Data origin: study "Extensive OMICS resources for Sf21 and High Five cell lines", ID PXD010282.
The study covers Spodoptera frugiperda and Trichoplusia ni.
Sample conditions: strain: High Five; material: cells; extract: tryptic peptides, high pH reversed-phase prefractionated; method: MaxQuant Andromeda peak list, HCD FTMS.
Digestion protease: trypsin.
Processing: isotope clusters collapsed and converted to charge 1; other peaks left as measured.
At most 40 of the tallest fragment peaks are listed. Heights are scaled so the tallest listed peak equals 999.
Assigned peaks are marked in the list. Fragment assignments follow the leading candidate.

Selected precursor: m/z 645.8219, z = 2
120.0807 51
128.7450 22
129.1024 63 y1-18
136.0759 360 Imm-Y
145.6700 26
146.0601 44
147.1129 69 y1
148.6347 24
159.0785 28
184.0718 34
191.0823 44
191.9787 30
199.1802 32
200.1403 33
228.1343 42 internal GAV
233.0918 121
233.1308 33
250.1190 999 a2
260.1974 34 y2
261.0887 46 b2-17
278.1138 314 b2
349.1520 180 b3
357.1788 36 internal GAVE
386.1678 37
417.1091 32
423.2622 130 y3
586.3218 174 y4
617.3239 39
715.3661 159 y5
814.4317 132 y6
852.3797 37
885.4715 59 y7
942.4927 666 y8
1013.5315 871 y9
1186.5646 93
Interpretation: NYAGAVEYYLK
Probability: 99%
Modified residues: none | Formula: C61H87N13O18 | Share of listed intensity explained: 85% | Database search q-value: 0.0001 | Residues the ladder does not order: N1-Y2